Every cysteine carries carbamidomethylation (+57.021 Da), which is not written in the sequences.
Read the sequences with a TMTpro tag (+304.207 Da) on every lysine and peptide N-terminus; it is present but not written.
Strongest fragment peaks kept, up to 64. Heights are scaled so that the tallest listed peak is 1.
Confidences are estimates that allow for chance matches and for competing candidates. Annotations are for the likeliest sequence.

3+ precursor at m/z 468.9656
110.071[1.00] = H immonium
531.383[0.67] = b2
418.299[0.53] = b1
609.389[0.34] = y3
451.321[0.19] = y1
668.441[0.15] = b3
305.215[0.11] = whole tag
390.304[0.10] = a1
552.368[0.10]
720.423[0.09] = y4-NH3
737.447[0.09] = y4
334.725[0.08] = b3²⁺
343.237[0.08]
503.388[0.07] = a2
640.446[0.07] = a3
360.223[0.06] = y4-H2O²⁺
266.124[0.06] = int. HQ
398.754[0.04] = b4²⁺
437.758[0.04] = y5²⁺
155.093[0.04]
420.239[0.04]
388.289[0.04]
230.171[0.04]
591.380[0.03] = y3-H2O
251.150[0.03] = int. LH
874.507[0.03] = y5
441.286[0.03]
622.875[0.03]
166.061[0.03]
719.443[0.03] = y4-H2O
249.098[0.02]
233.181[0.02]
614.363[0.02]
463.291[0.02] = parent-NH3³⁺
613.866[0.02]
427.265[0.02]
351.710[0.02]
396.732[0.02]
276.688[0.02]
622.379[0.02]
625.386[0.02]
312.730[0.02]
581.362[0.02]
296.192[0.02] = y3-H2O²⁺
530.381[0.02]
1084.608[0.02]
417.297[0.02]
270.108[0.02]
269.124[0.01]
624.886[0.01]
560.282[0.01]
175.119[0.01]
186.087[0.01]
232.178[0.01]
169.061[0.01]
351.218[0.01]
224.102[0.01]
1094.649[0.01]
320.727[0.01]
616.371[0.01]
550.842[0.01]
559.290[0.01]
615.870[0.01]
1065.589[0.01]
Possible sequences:
- LLHQASK (0.70)

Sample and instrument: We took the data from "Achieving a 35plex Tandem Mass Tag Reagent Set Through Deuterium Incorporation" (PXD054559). Species sampled: Homo sapiens. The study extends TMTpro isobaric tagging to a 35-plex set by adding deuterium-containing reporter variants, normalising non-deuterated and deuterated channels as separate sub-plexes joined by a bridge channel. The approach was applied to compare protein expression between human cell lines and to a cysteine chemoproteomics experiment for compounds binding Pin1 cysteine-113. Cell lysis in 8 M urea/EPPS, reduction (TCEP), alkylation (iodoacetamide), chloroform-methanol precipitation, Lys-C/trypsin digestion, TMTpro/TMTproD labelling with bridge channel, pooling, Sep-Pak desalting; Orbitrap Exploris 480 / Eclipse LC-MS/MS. Recorded for this sample: material: cells. The peptides result from digestion with trypsin. Fragmented by HCD.